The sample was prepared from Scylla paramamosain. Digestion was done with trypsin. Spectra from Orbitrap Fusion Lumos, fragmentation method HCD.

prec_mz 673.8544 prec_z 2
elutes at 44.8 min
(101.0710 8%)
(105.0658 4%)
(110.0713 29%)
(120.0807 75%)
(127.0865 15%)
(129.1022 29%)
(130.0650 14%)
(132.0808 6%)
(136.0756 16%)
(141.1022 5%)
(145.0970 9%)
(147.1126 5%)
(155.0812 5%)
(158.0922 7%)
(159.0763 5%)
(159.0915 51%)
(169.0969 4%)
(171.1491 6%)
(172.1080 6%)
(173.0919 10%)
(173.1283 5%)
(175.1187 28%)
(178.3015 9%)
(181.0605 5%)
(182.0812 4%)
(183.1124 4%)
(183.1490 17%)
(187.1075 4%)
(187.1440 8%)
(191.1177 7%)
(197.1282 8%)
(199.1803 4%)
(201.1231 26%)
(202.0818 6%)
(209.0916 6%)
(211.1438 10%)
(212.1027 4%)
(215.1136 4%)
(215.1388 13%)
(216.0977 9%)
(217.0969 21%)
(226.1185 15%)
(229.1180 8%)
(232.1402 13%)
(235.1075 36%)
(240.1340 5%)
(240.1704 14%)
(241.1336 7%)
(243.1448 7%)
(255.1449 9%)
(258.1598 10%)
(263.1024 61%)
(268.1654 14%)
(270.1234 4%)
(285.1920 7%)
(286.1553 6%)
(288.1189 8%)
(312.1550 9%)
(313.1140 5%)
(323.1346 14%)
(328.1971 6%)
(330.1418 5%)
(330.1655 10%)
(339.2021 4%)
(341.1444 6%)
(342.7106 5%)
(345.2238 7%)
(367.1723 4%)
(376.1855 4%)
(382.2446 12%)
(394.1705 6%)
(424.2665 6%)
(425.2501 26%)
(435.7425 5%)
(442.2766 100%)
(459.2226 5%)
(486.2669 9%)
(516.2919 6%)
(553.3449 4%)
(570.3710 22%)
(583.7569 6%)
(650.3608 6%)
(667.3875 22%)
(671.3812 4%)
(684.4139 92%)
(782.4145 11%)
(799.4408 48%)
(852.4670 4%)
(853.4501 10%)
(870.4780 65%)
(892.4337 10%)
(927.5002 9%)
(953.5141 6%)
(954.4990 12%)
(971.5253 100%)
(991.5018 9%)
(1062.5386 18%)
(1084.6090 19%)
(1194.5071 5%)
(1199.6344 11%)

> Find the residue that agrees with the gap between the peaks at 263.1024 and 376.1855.
The two peaks differ by 113.0831; this matches leucine or isoleucine (L/I), residue mass 113.0841.

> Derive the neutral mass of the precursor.
1345.694 Da. Working: subtract the proton mass 1.00728 from the m/z, then multiply by 2.

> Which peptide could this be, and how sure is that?
FDITADNKPLGR
Probability correct: 0.99
Close rivals: none found

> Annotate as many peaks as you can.
imm F = 120.08 | int(TA-28) = 145.10 | int(TA-18) = 155.08 | y1-17 = 158.09 | int(TA) = 173.09 | y1 = 175.12 | int(PL-28) = 183.15 | int(IT-28) = 187.14 | int(IT-18) = 197.13 | int(DI-28) = 201.12 | int(PL) = 211.14 | y2-17 = 215.11 | int(IT) = 215.14 | int(DI) = 229.12 | y2 = 232.14 | a2 = 235.11 | int(NK) = 243.14 | b2 = 263.10 | int(PLG) = 268.17 | int(TAD) = 288.12 | int(DIT-18) = 312.16 | y3-17 = 328.20 | int(DIT) = 330.17 | y6(2+) = 342.71 | y3 = 345.22 | b3 = 376.19 | y4-18 = 424.27 | y4-17 = 425.25 | y8(2+) = 435.74 | y4 = 442.28 | b4-18 = 459.22 | y9(2+) = 486.27 | y5-17 = 553.34 | y5 = 570.37 | y6-17 = 667.39 | y6 = 684.41 | y7-17 = 782.41 | y7 = 799.44 | y8-18 = 852.47 | y8-17 = 853.45 | y8 = 870.48 | y9-18 = 953.51 | y9-17 = 954.50 | y9 = 971.53 | y10 = 1084.61 | y11 = 1199.63

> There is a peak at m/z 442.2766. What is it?
m/z: 442.2766 | Ion: y4 | Description: the last 4 residues (PLGR), charge 1+

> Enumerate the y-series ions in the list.
y1, y2, y3, y4, y5, y6, y7, y8, y9, y10 and y11.

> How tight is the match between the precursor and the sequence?
Calculated m/z: 673.8568; error: -3.5 ppm.

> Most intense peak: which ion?
m/z: 971.5253 | Ion: y9 | Description: the last 9 residues (TADNKPLGR), charge 1+